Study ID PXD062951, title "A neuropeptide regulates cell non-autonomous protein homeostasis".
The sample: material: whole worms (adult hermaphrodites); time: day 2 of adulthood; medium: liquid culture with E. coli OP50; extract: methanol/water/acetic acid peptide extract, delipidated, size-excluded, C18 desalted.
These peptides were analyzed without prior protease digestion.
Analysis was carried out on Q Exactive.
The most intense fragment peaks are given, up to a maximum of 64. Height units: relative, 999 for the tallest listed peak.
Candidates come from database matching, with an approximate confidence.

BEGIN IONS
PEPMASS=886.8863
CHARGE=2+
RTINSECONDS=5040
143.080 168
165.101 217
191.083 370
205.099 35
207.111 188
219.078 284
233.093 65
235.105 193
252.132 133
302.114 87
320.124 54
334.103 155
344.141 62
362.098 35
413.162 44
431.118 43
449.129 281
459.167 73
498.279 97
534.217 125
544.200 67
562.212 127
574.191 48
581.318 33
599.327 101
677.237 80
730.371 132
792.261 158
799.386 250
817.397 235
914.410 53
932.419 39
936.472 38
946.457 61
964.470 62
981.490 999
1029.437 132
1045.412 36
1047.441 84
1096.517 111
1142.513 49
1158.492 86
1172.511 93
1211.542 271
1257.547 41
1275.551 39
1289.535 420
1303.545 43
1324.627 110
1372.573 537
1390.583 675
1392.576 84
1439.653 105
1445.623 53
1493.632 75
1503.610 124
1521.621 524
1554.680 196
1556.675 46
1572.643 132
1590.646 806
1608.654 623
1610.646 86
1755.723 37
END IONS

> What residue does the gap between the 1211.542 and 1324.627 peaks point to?
Difference 113.085, in line with leucine or isoleucine (L/I) (residue mass 113.084).

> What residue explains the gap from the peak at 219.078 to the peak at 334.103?
The difference is 115.025, which corresponds to aspartate (D), residue mass 115.027.

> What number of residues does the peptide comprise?
15 amino acid residues.

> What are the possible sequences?
SMDDLDDPRLMTMSF-[Amidated] [0.99]

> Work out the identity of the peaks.
y1	165.101
a2	191.083
internal MT-CO	205.099
b2	219.078
internal MT	233.093
y2	252.132
internal TMS-H2O	302.114
internal TMS	320.124
b3	334.103
internal DDL	344.141
internal MDD	362.098
b4-H2O	431.118
b4	449.129
internal DDLD	459.167
internal PRLM	498.279
a5	534.217
b5-H2O	544.200
b5	562.212
internal PRLMT	599.327
b6	677.237
internal PRLMTM	730.371
b7	792.261
y8-NH3	964.470
y8	981.490
b9	1045.412
y9	1096.517
b10	1158.492
y10	1211.542
b11	1289.535
y11	1324.627
b12-H2O	1372.573
b12	1390.583
y12	1439.653
a13	1493.632
b13-H2O	1503.610
b13	1521.621
y13	1554.680
b14-H2O	1590.646
b14	1608.654

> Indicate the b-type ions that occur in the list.
b2, b3, b4, b5, b6, b7, b9, b10, b11, b12, b13 and b14.